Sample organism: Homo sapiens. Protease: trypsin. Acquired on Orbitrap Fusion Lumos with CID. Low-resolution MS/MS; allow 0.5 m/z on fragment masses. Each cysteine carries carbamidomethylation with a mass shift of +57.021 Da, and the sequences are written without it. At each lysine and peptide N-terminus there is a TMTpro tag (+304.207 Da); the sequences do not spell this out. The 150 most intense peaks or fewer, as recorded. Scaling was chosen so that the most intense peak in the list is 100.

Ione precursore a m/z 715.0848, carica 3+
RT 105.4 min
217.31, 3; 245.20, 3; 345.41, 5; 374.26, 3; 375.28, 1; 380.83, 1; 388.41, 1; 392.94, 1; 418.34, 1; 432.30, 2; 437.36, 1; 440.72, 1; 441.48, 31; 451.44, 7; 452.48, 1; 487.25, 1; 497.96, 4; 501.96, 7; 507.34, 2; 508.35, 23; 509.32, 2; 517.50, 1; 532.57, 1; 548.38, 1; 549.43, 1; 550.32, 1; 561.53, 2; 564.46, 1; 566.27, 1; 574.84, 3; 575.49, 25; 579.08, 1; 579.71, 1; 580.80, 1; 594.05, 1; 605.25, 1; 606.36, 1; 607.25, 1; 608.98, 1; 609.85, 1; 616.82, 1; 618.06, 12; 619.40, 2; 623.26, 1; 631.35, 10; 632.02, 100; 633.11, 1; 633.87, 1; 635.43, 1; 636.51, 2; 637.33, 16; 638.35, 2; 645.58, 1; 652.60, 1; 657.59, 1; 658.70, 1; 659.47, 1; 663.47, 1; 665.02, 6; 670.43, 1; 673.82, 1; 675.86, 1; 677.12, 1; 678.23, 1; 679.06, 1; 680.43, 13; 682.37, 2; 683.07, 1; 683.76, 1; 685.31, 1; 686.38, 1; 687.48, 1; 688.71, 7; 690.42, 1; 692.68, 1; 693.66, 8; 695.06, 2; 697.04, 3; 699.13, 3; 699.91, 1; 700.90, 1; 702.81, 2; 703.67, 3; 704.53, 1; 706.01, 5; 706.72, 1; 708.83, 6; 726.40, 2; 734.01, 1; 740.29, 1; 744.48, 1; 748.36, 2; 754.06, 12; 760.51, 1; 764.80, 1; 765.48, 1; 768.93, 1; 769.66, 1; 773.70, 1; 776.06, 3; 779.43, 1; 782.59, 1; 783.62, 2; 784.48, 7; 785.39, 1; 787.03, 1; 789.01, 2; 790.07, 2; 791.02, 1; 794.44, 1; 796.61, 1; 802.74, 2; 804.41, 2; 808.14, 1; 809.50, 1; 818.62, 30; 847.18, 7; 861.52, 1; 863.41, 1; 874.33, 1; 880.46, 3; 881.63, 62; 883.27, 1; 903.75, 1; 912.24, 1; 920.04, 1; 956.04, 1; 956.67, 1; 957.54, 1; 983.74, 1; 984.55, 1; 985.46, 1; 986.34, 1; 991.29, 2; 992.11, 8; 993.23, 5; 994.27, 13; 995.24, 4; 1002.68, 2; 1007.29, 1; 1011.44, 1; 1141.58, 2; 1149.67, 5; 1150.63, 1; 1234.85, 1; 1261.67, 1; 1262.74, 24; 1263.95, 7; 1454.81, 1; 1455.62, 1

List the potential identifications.
RIDALEFLPFEGK
Est. probability: 0.99

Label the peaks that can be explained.
345.41 (b3++), 441.48 (y5++), 451.44 (y1), 452.48 (y1 13C), 497.96 (y6++), 501.96 (b6++), 508.35 (y2), 509.32 (y2 13C), 575.49 (b7++), 632.02 (b8++), 637.33 (y3), 638.35 (y3 13C), 680.43 (b9++), 754.06 (b10++), 784.48 (y4), 785.39 (y4 13C), 818.62 (b11++), 847.18 (b12++), 881.63 (y5), 1149.67 (b7), 1150.63 (b7 13C), 1262.74 (b8)

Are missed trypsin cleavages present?
1 skipped, after R1.

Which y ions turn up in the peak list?
y1, y2, y3, y4, y5 and y6.